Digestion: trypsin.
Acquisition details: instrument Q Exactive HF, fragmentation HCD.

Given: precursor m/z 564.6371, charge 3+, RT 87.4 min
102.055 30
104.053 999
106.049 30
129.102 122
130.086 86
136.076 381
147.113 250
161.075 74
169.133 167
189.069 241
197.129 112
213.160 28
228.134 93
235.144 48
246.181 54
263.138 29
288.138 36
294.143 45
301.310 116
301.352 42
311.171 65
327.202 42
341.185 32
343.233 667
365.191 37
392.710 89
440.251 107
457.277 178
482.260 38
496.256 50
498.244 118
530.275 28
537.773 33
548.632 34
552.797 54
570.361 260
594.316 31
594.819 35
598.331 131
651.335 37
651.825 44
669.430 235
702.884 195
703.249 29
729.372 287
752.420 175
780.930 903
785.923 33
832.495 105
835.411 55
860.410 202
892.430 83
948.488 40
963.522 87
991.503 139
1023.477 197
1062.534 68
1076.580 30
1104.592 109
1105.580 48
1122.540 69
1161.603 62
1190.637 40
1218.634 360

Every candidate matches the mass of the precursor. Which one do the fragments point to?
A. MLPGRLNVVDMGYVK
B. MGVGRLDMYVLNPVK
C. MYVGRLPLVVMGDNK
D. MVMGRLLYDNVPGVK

Candidate B, MGVGRLDMYVLNPVK.

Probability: 99%
Fragment matches: 104.053 (M immonium) | 129.102 (y1-H2O) | 130.086 (y1-NH3) | 136.076 (Y immonium) | 147.113 (y1) | 161.075 (a2) | 169.133 (internal PV-CO) | 189.069 (b2) | 197.129 (internal PV) | 213.160 (internal VL) | 228.134 (internal LN) | 235.144 (internal YV-CO) | 246.181 (y2) | 263.138 (internal YV) | 288.138 (b3) | 311.171 (internal NPV) | 327.202 (internal VLN) | 343.233 (y3) | 365.191 (b7^2) | 440.251 (y4-NH3) | 457.277 (y4) | 570.361 (y5) | 669.430 (y6) | 702.884 (y12^2) | 729.372 (b7) | 752.420 (y13^2) | 780.930 (y14^2) | 832.495 (y7) | 860.410 (b8) | 963.522 (y8) | 1023.477 (b9) | 1122.540 (b10)